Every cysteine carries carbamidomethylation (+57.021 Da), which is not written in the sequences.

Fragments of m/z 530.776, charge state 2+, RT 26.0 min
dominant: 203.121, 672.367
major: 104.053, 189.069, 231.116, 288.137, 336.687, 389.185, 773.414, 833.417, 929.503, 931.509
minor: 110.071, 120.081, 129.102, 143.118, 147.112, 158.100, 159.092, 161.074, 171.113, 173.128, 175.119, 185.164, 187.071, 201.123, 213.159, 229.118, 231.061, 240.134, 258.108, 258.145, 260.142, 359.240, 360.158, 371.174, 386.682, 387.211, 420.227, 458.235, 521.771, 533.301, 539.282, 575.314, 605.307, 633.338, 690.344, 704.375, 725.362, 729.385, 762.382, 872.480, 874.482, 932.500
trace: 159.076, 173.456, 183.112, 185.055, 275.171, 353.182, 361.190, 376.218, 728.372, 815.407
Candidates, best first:
1. MGVTPSEALR (firm, 99%)
Molecular formula: C44H77N13O15S | Bonds covered: 7 of 9 | From protein: Antitoxin RelB (relB, P0C079) | Stretches of unproven order: S6-E7, A8-L9
Ion assignments:
mz,ion
104.053,immonium M
161.074,a2+
173.128,VT-CO internal
175.119,y1+
183.112,VT-H2O internal
189.069,b2+
201.123,VT internal
240.134,GVT-H2O internal
258.145,GVT internal
260.142,a3+
288.137,b3+
336.687,y6++
359.240,y3+
361.190,a4+
371.174,b4-H2O+
387.211,y7++
389.185,b4+
521.771,parent-H2O++
575.314,y5+
672.367,y6+
773.414,y7+
872.480,y8+
929.503,y9+

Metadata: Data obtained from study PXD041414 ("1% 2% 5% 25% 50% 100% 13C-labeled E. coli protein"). The sample was sourced from Escherichia coli. Sample details: material: cells; medium: M9 minimal medium with glucose; extract: TCA-acetone protein extract, FASP tryptic digest; treatment: 13C-glucose labelling; dose: 5% 13C atom abundance. Proteolysis: trypsin. Instrument: Orbitrap Fusion; fragmentation: HCD.